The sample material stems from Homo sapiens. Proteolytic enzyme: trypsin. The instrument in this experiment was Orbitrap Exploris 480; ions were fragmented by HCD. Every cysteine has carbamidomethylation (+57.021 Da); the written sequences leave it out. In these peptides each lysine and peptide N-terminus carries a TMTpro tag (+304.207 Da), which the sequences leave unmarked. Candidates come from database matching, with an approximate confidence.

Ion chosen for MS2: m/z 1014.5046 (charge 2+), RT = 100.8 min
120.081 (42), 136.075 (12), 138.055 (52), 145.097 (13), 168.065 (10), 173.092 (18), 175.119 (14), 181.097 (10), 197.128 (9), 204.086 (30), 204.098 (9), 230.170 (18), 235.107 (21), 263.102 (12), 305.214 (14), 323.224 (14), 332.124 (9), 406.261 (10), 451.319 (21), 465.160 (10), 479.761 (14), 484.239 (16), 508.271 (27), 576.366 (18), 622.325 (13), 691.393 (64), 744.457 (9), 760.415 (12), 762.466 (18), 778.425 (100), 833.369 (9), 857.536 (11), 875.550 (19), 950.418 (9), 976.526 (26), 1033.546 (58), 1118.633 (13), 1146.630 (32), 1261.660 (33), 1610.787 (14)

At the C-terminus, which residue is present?
N = asparagine.

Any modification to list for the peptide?
Modifications to report: none.

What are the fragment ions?
- y2, 204.098
- b1, 406.261
- b3, 576.366
- b4, 691.393
- b5, 778.425
- b7, 976.526
- b8, 1033.546
- b9, 1146.630
- b10, 1261.660
- b13, 1610.787
- b5-H2O, 760.415
- a9, 1118.633
- int(TA-CO), 145.097
- int(TA), 173.092
- int(FS), 235.107
- int(DF), 263.102
- int(DFSD), 465.160
- int(PTGID), 484.239
- imm(F), 120.081
- intact tag, 305.214

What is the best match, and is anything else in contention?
{"TGLDSPTGIDFSDITAN": 0.99}

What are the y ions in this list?
y2.